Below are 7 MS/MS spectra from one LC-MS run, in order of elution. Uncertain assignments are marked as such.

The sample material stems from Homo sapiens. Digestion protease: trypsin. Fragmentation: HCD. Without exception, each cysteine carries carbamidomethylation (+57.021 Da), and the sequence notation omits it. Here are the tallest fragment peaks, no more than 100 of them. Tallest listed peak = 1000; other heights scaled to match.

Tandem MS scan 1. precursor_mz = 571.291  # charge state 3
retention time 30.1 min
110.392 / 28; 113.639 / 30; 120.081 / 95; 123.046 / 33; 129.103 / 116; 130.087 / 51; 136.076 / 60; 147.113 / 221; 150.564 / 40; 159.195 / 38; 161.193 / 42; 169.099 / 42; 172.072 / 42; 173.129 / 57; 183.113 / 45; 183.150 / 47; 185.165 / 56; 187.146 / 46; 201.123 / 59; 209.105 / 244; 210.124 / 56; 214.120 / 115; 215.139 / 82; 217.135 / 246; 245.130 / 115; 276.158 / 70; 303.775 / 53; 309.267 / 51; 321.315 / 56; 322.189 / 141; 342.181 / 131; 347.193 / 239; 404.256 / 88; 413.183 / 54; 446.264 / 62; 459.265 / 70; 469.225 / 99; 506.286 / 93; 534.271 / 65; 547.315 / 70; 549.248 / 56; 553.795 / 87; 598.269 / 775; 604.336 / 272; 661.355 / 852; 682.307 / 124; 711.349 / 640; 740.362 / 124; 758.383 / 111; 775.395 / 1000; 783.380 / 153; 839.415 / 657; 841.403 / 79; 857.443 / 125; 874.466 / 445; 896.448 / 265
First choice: AHIMEIQ[Deamidated]LNGGTVAEK
ID confidence: 75%
Alternative assignments: AHIMEIQLNGGTVAEK with an M+1 precursor (confidence 10%)
Peak labels (best match): y8 775.395, y7 661.355, y6 604.336, b2 209.105, y3 347.193, y1 147.113, b15(2+) 783.380, b3 322.189, int LNGG 342.181, y1-H2O 129.103, y8-NH3 758.383, y2 276.158, y5 547.315, y4 446.264, y1-NH3 130.087

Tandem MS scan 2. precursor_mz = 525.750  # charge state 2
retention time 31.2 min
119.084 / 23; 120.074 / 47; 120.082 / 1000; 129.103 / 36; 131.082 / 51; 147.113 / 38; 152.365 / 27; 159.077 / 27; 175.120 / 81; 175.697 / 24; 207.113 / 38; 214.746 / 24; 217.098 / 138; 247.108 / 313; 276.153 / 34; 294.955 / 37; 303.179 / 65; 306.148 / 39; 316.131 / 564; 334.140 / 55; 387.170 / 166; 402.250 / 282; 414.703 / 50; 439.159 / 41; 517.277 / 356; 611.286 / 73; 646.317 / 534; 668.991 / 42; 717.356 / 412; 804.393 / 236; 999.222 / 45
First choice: [Acetyl]-GFSAEDVQR
ID confidence: 99%
Alternative assignments: none close
Modifications: acetylation on the N-terminus
Peak labels: immonium F 120.082, b3-H2O 316.131, y5 646.317, y6 717.356, y4 517.277, b2 247.108, y3 402.250, y7 804.393, b4-H2O 387.170, y1 175.120, y2 303.179, b3 334.140, int SA-CO 131.082, a3 306.148, int SA 159.077

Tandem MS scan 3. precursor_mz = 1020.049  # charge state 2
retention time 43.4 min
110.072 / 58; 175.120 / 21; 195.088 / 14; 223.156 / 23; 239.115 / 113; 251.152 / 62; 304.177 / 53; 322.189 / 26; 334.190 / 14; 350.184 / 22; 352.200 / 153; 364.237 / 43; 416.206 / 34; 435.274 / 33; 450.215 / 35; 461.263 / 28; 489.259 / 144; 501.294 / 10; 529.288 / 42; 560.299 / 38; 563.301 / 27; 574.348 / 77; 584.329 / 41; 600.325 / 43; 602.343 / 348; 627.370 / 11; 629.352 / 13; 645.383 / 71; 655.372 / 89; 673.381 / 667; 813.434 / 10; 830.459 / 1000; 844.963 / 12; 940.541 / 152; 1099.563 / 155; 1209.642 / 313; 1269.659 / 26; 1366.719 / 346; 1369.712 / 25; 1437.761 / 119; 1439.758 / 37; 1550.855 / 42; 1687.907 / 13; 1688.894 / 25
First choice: THIHLAPGLPGDPGIISGMR
ID confidence: 99%
Alternative assignments: none close
Modifications: none
Peak labels: y8 830.459, b6 673.381, b5 602.343, y14 1366.719, b12 1209.642, y11 1099.563, b3 352.200, b9 940.541, b4 489.259, y15 1437.761, b2 239.115, b6-H2O 655.372, a5 574.348, a6 645.383, int HI 251.152, immonium H 110.072, int IHL 364.237, y16 1550.855, b5-H2O 584.329, y4 450.215, int IHLA 435.274, a4 461.263, y5 563.301, int HLA 322.189, y13 1269.659, int HI-CO 223.156, y1 175.120, b3-H2O 334.190, y17 1687.907, y8-NH3 813.434, int HIHL 501.294

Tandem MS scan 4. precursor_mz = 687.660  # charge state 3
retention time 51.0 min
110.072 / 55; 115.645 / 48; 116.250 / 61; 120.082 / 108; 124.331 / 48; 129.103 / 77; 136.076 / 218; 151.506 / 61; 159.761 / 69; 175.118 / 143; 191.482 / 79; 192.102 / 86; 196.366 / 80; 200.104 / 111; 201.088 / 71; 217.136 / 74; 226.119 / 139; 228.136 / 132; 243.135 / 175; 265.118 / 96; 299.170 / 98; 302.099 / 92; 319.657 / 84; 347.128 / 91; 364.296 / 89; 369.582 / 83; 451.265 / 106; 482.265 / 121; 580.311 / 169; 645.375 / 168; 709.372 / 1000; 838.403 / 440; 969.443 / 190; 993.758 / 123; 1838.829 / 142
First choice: YTSIAEVQAQMEEEYLR with an M+1 precursor
ID confidence: 80%
Alternative assignments: YTSIAEVQ[Deamidated]AQMEEEYLR (confidence 5%); anything else (confidence 15%)
Peak labels (best match): y6 838.403, immonium Y 136.076, y7 969.443, y4 580.311, y1 175.118, y3 451.265, int VQA 299.170, b2 265.118

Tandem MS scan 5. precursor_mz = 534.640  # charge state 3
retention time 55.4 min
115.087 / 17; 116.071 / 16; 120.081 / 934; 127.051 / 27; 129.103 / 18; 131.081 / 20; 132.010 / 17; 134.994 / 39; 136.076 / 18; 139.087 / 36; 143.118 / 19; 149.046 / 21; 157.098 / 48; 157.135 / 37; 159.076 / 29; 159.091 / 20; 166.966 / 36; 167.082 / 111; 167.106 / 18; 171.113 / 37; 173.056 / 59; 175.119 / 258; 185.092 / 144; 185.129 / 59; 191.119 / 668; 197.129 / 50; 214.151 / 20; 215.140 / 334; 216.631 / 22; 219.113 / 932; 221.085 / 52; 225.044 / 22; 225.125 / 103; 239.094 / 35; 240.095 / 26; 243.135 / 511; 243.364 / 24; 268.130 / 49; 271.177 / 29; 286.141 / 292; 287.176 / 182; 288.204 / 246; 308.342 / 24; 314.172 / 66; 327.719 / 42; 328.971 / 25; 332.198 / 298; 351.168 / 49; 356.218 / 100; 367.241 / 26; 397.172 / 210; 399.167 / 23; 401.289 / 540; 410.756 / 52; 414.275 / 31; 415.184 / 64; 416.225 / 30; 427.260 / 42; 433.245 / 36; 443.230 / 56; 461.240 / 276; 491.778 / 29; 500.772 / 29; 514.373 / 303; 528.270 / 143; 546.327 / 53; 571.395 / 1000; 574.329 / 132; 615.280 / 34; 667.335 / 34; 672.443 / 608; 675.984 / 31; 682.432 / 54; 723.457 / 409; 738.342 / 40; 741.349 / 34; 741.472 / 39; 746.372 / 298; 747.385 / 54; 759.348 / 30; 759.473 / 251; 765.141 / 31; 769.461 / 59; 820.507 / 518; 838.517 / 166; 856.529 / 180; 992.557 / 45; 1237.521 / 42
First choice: FALQ[Deamidated]LGDPSTGLLIR
ID confidence: 90%
Alternative assignments: none close
Modifications: deamidation on Q4
Peak labels: y5 571.395, immonium F 120.081, b2 219.113, a2 191.119, y6 672.443, y3 401.289, int LQ[Deamidated] 243.135, int LQ[Deamidated]-CO 215.140, y4 514.373, b7 746.372, b3 332.198, int LGD 286.141, b4 461.240, y1 175.119, y7 759.473, y2 288.204, y8 856.529, y8-H2O 838.517, int PS 185.092, b5 574.329, int PS-H2O 167.082, int LQ[Deamidated]L 356.218, int ALQ[Deamidated] 314.172, int Q[Deamidated]LGD 415.184, int GD 173.056, int AL 185.129, b4-H2O 443.230, a5 546.327, int PS-CO 157.098, y6-H2O(2+) 327.719, int ALQ[Deamidated]L 427.260, int AL-CO 157.135, int LG 171.113, a4 433.245, y2-NH3 271.177, int TG 159.076, int TG-CO 131.081, int LG-CO 143.118

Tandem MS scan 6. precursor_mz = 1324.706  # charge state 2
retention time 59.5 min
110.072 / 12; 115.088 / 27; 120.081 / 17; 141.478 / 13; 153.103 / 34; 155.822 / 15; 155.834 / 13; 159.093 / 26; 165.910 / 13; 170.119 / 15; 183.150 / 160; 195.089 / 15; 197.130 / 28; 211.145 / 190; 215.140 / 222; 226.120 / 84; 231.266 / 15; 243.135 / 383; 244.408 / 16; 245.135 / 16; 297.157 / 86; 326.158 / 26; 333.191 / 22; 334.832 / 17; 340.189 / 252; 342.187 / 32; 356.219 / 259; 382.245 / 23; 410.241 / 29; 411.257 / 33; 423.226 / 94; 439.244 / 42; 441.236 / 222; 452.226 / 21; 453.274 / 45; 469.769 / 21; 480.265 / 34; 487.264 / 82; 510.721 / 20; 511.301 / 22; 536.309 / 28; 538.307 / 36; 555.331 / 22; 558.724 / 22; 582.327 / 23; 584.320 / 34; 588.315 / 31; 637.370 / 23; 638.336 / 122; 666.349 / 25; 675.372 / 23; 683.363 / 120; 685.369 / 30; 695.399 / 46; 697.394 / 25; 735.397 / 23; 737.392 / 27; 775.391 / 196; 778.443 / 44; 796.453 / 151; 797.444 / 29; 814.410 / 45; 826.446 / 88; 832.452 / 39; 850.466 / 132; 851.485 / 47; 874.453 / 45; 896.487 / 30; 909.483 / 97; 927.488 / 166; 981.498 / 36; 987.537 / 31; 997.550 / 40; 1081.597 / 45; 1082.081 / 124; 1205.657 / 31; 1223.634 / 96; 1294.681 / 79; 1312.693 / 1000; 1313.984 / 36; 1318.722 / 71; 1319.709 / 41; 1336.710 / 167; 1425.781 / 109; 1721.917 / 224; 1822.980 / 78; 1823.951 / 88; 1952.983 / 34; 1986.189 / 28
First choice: LELMPLETPQALPPMLVHGTFWK
ID confidence: 99%
Alternative assignments: none close
Modifications: none
Peak labels: y11 1312.693, b2 243.135, b3 356.219, int PLE 340.189, y15 1721.917, int PLET 441.236, a2 215.140, y6 775.391, int PL 211.145, b12 1336.710, b8 927.488, int PL-CO 183.150, y5 638.336, y12 1425.781, b8-H2O 909.483, b11 1223.634, b7 826.446, int PQA 297.157, int PQ 226.120, b4 487.264, y11-H2O 1294.681, y16 1822.980, b12-H2O 1318.722, y19(2+) 1081.597, y7 874.453, b12-NH3 1319.709, int PPMLV 538.307, b5 584.320, y3 480.265, int LMP 342.187, y8 987.537, int PQAL 410.241, immonium W 159.093, b6 697.394, int PLETPQ 666.349, y2 333.191, immonium F 120.081, int LM 245.135, int HG 195.089, immonium H 110.072

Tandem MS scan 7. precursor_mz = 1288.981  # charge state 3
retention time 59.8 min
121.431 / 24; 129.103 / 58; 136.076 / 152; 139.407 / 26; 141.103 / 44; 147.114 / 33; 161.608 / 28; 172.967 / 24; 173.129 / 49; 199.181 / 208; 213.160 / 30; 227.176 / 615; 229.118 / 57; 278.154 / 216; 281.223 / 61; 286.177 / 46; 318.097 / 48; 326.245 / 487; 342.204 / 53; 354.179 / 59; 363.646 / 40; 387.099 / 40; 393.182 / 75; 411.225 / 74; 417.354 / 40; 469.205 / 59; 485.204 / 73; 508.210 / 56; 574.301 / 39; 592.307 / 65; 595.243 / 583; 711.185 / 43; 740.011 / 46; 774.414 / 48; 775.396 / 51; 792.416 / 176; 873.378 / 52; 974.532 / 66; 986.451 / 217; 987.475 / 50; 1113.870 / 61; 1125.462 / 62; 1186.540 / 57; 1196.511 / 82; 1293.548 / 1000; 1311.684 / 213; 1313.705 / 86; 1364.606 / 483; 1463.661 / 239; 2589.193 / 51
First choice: ILVPGNTDSTEALSLSYLVELSVVAPAGQDMVSDDMK
ID confidence: 90%
Alternative assignments: none close
Modifications: none
Peak labels: y12 1293.548, b2 227.176, y5 595.243, b3 326.245, y14 1463.661, y2 278.154, b13 1311.684, a2 199.181, immonium Y 136.076, y11 1196.511, y3 393.182, int PGNTD 485.204, y10 1125.462, int PAGQ 354.179, int PAGQD 469.205, y1-H2O 129.103, int VE 229.118, y4 508.210, int LVE 342.204, y19-NH3(2+) 987.475, int SDD 318.097, int SVV 286.177, y1 147.114, int LV 213.160